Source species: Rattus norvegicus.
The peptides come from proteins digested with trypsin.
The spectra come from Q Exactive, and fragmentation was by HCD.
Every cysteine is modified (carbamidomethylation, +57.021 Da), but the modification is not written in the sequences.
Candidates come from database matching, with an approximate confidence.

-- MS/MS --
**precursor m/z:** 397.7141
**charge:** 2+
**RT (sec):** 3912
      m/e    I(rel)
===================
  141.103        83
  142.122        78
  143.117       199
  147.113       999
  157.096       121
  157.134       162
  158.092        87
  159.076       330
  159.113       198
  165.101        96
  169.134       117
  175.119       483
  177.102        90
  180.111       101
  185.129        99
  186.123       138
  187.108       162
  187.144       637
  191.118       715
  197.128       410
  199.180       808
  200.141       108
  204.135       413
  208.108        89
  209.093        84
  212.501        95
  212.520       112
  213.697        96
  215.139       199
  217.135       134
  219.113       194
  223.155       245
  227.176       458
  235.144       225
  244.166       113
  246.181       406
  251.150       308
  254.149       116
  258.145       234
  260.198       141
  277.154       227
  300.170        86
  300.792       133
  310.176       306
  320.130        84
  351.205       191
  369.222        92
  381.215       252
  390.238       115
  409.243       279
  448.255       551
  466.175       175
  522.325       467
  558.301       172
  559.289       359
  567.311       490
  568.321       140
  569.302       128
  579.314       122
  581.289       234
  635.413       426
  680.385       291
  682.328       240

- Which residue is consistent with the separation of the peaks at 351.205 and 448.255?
  The residue mass of proline (P) is 97.053, which matches the gap of 97.050.

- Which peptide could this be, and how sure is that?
  AFQPFGK
Certainty: 95%

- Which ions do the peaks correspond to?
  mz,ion
147.113,y1
204.135,y2
351.205,y3
448.255,y4
219.113,b2
186.123,y2-H2O
187.108,y2-NH3
559.289,y5-NH3
191.118,a2